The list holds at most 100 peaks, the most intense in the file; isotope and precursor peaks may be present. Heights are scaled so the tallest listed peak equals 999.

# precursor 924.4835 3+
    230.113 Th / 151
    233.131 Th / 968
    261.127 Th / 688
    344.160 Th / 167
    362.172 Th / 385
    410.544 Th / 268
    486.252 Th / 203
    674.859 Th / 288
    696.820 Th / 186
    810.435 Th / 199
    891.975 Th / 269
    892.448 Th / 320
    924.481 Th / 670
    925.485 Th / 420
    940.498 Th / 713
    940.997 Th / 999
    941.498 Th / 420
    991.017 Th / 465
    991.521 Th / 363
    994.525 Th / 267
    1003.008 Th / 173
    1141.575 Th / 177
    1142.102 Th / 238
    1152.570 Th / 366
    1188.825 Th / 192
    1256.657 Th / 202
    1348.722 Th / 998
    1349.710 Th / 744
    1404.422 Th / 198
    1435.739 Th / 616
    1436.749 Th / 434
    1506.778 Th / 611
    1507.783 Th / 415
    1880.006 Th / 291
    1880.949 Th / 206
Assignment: M[Oxidation]ITQTSLTPYIASPVSAYQVAKETR, highly likely
Formula: C122H199N31O40S
Intensity explained: 78%
Neutral mass: 2770.429 Da
Order not fixed by the main ion series: M1-I2, Q4-L7, P14-A17, Y18-R25
Peak assignments: internal TQ 230.113, a2+ 233.131, b2+ 261.127, b3-H2O+ 344.160, b3+ 362.172, y12++ 674.859, y15++ 810.435, y16++ 891.975, b8+ 892.448, p+++ 924.481, y17++ 940.498, y17++ isotope 940.997, y17++ 2nd isotope 941.498, y18++ 991.017, y18++ isotope 991.521, y8+ 994.525, b10+ 1152.570, y12+ 1348.722, y13+ 1435.739, y13+ isotope 1436.749, y14+ 1506.778, y14+ isotope 1507.783, y17+ 1880.006

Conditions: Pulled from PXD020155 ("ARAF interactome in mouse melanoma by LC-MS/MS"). The sample derives from Mus musculus. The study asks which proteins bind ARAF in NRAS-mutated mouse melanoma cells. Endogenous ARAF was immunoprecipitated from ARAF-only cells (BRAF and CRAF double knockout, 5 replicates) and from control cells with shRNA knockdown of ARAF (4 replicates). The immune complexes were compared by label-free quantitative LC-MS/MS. Experimental condition: strain: NRAS-mutated mouse melanoma cells; material: cultured melanoma cells; medium: HAM F-12 with 10% fetal bovine serum; extract: anti-ARAF immunoprecipitation, on-bead tryptic digest. Protein cleavage by trypsin. Run on Q Exactive HF-X, fragmented with HCD.